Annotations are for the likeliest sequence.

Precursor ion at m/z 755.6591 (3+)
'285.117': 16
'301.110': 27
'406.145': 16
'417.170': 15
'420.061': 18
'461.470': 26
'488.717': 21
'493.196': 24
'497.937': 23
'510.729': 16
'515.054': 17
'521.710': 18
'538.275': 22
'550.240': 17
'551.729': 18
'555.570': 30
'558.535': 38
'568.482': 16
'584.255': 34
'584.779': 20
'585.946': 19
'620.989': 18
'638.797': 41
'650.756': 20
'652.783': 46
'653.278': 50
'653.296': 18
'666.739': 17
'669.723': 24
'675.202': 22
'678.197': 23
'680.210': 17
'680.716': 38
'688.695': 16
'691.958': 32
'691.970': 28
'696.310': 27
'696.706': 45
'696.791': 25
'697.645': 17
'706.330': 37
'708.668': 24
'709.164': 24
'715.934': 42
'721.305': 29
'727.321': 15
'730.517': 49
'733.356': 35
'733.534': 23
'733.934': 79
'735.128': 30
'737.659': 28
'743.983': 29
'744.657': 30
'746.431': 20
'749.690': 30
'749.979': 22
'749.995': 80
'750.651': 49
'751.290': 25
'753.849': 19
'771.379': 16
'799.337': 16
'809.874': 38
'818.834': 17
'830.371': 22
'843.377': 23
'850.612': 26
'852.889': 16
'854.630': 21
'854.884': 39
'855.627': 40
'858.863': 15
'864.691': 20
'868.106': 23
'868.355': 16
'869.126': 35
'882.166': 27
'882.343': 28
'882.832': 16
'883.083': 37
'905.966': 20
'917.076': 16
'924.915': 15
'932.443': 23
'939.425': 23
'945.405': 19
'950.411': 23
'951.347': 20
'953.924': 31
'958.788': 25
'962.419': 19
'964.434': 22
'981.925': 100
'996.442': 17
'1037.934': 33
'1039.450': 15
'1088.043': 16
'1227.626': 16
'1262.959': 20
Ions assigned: y13^2 (843.377), y14^2 (924.915), y16^2 (981.925), y17^3 (697.645), b5 (417.170), b11^2 (584.255), b12^2 (652.783), b13^2 (696.310), b15^2 (818.834), b3-H2O (285.117), b10-H2O^2 (510.729), precursor-NH3^3 (749.995)
Likeliest peptide: SSQGGYSRNTEHSMNYQYR
Assignment confidence: 90%
Not ruled out: nothing close
Modifications: none
Elemental formula: C93H137N31O34S
Calculated mass: 2263.9665 Da
Precursor error: -4.9 ppm
Matched intensity: 15%
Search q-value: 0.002
Protein match: Interleukin enhancer-binding factor 3 (Ilf3, Q9Z1X4)
Protein positions: 880-898
Taxon: Mus musculus
Order not fixed by the main ion series: S7-E11, M14-N15, Y16-R19

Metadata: Source organism: Mus musculus. Endogenous peptide extraction from mouse plasma (6 µL equivalent) and organs (400 µg equivalent); timsTOF HT LC-MS with DDA and DIA acquisition; some liver DDA runs compare precursor charge ranges 1-5 and 2-5. Sample details: material: hippocampus; extract: endogenous peptide extract. Protease treatment was omitted before the peptides were measured. Measurements were performed with timsTOF HT as the instrument.